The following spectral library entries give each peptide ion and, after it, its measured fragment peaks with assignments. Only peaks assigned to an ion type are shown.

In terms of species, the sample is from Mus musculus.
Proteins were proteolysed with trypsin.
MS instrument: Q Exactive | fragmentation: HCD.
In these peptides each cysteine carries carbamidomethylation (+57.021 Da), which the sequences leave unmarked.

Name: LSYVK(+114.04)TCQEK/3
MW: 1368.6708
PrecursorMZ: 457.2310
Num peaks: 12
129.102 611 y1-H2O
130.086 143 y1-NH3
136.076 999 imm(Y)
147.113 188 y1
173.128 572 a2
201.124 342 b2
454.219 172 y6^2+
503.751 224 y7^2+
564.244 217 y4
665.292 715 y5
907.427 561 y6
1006.493 184 y7
How sure: 0.99

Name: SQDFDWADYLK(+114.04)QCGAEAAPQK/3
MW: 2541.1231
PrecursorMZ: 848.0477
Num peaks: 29
199.071 79 b2-NH3
216.097 562 b2
226.118 168 int PQ
314.098 142 b3-NH3
331.124 412 b3
354.214 41 y3-H2O
371.202 107 int K(+114.04)Q
372.223 999 y3
373.149 82 int DWA
378.127 44 int DFD
443.260 251 y4
488.177 72 int DWAD
514.300 167 y5
536.217 35 int WADY
564.206 36 int DFDW
593.220 82 b5
643.343 142 y6
771.396 353 y8
789.389 81 y13^2+
882.420 85 y15^2+
931.426 399 y9
975.456 86 y16^2+
1042.461 144 y10-NH3
1059.489 291 y10
1164.021 79 y19^2+
1301.626 218 y11
1414.695 115 y12
1692.807 75 y14
1763.828 75 y15
How sure: 0.99

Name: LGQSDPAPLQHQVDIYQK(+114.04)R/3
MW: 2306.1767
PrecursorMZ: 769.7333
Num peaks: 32
169.097 27 int PA
171.112 74 b2
175.119 47 y1
186.087 97 int GQ
216.097 40 int QS
299.171 140 b3
313.113 52 int QSD-H2O
331.124 48 int QSD
339.203 70 int PLQ
388.146 54 int GQSD
483.218 53 b5-H2O
501.231 118 b5
545.313 46 y3
644.347 54 int PAPLQH
650.839 80 y9^2+
706.358 56 y10-NH3^2+
708.375 104 y4
714.868 45 y10^2+
811.421 51 y12-NH3^2+
819.939 728 y12^2+
821.458 160 y5
855.456 104 y13^2+
903.984 999 y14^2+
936.492 137 y6
961.494 99 y15^2+
1005.017 208 y16^2+
1035.556 143 y7
1097.556 93 y18^2+
1163.611 138 y8
1300.675 247 y9
1428.734 42 y10
1638.858 26 y12
How sure: 0.99

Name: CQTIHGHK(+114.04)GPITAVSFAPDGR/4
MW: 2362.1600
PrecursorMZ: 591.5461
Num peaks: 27
173.092 58 int TA
175.118 61 y1
207.113 221 int SF-CO
222.613 249 y4^2+
232.140 827 y2
235.107 129 int SF
289.095 127 b2
347.167 52 y3
372.134 51 b3-H2O
390.143 110 b3
427.191 64 y4-NH3
444.219 999 y4
505.920 141 b13^3+
515.256 580 y5
640.291 60 b5
662.325 375 y6
672.337 179 b11^2+
713.854 136 b12-H2O^2+
722.854 114 b12^2+
731.350 41 y7-H2O
749.359 867 y7
758.377 331 b13^2+
807.906 103 b14^2+
834.368 110 b7
842.423 264 b15-H2O^2+
848.427 109 y8
851.423 56 b15^2+
How sure: 0.99